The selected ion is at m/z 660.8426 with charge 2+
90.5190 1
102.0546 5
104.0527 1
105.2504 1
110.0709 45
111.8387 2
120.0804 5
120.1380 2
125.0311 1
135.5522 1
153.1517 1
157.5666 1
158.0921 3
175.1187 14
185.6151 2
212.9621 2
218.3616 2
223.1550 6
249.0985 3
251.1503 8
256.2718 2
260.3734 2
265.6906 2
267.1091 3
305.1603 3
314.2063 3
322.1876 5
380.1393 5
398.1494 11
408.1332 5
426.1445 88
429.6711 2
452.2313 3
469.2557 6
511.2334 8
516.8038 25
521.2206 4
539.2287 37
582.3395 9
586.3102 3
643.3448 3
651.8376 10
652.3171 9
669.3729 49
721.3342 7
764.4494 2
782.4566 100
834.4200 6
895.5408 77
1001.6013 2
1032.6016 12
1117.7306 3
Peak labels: y1 +R (175.1187); y2 +F (322.1876); y3 +F (469.2557); y4 +L (582.3395); y5 +S (669.3729); y6 +L (782.4566); y7 +L (895.5408); y8 +H (1032.6016); y8++ (516.8038); b3 +[Formyl]-MEH (426.1445); b4 +L (539.2287); b5 +L (652.3171); y1-NH3 (158.0921); y2-NH3 (305.1603); y3-NH3 (452.2313); y6-H2O (764.4494); b3-H2O (408.1332); b4-H2O (521.2206); b6-H2O (721.3342); b7-H2O (834.4200); a3 (398.1494); a4 (511.2334); precursor-H2O++ (651.8376); HL-CO internal (223.1550); EH-H2O internal (249.0985); HL internal (251.1503); EH internal (267.1091); LLS internal (314.2063); immonium E (102.0546); immonium M (104.0527); immonium H (110.0709); immonium F (120.0804)
Likeliest peptide: [Formyl]-MEHLLSLFFR (fairly confident, 85%)
Mods: formylation on the N-terminus
Mass error: +0.8 ppm
Matched intensity: 93%
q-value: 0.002
Protein match: Na(+)-translocating NADH-quinone reductase subunit E (nqrE, A0A1P8JNJ4)
Taxon: Prevotella intermedia
Order not shown by the fragments: M1-E2

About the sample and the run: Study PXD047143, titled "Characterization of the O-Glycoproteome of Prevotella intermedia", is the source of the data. Sample organism: Prevotella intermedia ATCC 25611 = DSM 20706. Recorded for this sample: strain: ATCC 25611. Digestion of the proteins employed trypsin. Spectra from Orbitrap Fusion Lumos.